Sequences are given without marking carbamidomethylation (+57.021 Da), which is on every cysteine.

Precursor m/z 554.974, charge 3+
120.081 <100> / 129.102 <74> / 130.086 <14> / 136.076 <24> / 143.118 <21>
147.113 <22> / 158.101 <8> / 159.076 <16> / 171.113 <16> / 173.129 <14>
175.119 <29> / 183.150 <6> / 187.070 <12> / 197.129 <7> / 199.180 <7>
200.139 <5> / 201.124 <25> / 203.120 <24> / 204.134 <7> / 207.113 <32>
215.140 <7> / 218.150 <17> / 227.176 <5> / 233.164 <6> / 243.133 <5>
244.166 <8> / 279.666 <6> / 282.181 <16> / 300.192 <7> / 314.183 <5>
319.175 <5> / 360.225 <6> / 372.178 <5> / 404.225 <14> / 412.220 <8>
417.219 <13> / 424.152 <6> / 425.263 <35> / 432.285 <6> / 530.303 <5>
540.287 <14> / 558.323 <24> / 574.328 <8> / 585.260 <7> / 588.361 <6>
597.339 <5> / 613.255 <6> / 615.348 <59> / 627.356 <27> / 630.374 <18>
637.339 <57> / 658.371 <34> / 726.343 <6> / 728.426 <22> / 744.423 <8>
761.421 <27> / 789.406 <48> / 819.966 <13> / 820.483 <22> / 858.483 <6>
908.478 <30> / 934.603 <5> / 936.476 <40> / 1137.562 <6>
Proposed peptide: LSVILEEEIPN(deam)HLR (secure)
Molecular formula: C74H123N19O24
Intensity explained: 18%
Bonds covered: 7 of 13
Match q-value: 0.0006
Protein: Glycerol-3-phosphate dehydrogenase [NAD(P)+] (gpsA, Q93D83)
Protein positions: 118-131
Species: Streptococcus mutans
Precursor neutral mass: 1661.900 Da
Order not shown by the fragments: L1-S2, E6-I9, H12-L13
Assignments:
175.119 y1
425.263 y3
540.287 y4
637.339 y5
319.175 y5 2+
1137.562 y9
201.124 b2
300.192 b3
282.181 b3-H2O
173.129 a2

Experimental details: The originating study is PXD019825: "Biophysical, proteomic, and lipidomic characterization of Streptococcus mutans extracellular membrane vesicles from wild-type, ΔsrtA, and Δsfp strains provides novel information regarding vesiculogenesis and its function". The sample analysed here came from Streptococcus mutans serotype C. Conditions of this sample: material: cytoplasmic membrane; medium: Terleckyj defined medium; genotype: srtA deletion. The sample was digested using trypsin. Instrument | Q Exactive HF.